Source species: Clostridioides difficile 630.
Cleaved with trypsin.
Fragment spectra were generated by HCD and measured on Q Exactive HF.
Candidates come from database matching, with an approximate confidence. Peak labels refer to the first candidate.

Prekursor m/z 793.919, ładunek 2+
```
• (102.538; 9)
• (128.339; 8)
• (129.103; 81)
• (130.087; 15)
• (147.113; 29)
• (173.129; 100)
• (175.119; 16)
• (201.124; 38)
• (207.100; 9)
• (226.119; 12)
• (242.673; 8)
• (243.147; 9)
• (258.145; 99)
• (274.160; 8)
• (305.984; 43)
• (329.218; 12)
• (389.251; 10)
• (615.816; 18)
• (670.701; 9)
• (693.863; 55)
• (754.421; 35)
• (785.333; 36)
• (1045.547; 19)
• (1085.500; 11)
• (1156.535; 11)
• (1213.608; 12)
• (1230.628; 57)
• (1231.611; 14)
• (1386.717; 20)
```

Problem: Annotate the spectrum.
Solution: 129.103 (y1-H2O), 130.087 (y1-NH3), 147.113 (y1), 173.129 (a2), 201.124 (b2), 243.147 (NK internal), 258.145 (b3), 389.251 (y3), 615.816 (y10++), 693.863 (y12++), 754.421 (y6), 1045.547 (y8), 1085.500 (b10), 1213.608 (y10-NH3), 1230.628 (y10), 1386.717 (y12)

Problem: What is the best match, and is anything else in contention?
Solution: SIGVGQYQHDLNKK - 0.99

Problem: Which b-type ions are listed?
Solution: b2, b3 and b10.

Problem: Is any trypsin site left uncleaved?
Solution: Missed cleavage count: 1; located after K13.

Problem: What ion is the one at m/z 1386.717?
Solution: The ion y12 gives the peak at m/z 1386.717; it corresponds to the last 12 residues (GVGQYQHDLNKK), charge 1+.